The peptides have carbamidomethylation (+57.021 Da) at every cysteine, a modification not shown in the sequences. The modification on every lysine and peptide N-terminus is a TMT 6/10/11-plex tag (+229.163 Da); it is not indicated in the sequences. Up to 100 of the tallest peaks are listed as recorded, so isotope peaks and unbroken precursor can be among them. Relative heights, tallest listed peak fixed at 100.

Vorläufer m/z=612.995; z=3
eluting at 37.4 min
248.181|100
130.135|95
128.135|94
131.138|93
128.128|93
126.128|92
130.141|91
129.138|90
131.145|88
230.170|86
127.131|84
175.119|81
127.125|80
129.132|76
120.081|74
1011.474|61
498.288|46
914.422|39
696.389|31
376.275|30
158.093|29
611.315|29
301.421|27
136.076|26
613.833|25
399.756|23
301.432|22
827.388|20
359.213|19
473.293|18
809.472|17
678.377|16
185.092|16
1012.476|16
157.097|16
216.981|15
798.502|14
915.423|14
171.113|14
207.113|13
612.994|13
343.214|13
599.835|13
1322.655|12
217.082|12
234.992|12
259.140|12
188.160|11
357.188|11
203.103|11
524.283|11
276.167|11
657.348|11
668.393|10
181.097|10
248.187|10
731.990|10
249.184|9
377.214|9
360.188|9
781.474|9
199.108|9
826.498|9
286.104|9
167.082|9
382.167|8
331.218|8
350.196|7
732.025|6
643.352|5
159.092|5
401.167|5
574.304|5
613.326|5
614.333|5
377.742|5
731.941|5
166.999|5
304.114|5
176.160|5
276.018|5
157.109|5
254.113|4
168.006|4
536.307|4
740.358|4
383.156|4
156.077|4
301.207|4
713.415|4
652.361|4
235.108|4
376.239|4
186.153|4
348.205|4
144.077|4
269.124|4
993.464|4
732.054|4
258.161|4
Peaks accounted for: y(1) at 175.12 | y(2) at 276.17 | y(3) at 377.21 | y(4) at 524.28 | y(5) at 611.32 | y(6) at 740.36 | y(7) at 827.39 | y(8) at 914.42 | y(9) at 1011.47 | y(12) at 1322.66 | b(1) at 359.21 | b(2)++ at 258.16 | b(4) at 713.42 | b(5) at 826.50 | b(10)++ at 657.35 | y(1)-H2O at 157.11 | y(1)-NH3 at 158.09 | y(2)-NH3 at 259.14 | y(3)-NH3 at 360.19 | y(9)-H2O at 993.46 | b(2)-NH3 at 498.29 | b(4)-NH3 at 696.39 | b(4)-H2O++ at 348.21 | b(5)-NH3 at 809.47 | a(1) at 331.22 | a(5) at 798.50 | precursor+++ at 612.99 | int. PS-CO at 157.10 | int. PS-H2O at 167.08 | int. PT-CO at 171.11 | int. PT-H2O at 181.10 | int. PS at 185.09 | int. PT at 199.11 | int. TT at 203.10 | int. SF-CO at 207.11 | int. SE at 217.08 | int. SF at 235.11 | int. SSE-H2O at 286.10 | int. SSE at 304.11 | int. PSSE at 401.17 | imm F at 120.08 | whole tag at 230.17 | reporter at 126.13 | reporter at 127.13 | reporter at 127.13 | reporter at 128.13 | reporter at 128.14 | reporter at 129.13 | reporter at 129.14 | reporter at 130.14 | reporter at 130.14 | reporter at 131.14 | reporter at 131.15 | precursor+++ isotope at 613.33 | y(8) isotope at 915.42 | y(9) isotope at 1012.48
Candidate: ERPTLPSSESFTTR
Reliability: high, 99%
PTMs: only the fixed ones; Theoretical neutral mass: 1835.9580 Da; Intensity explained: 77%; Bond coverage: 12 of 13; Organism: Mus musculus; Neutral mass: 1835.963 Da

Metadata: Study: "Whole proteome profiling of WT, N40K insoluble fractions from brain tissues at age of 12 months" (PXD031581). The specimen is from Mus musculus. Hippocampus extracted with RIPA; insoluble pellet in 8 M urea/2% SDS, in-gel digestion, TMT labeling, basic pH RP-HPLC into 80 fractions, 2.5 h C18 nanoLC gradient, Q Exactive HF data-dependent MS/MS. Conditions of this sample: run type: fraction series; material: hippocampus; time: 12 months of age; extract: RIPA-insoluble fraction (8 M urea, 2% SDS); tmt mix: wild type and N40K transgenic; fraction: 33. Protease used: trypsin. Which instrument and fragmentation? Q Exactive HF and HCD.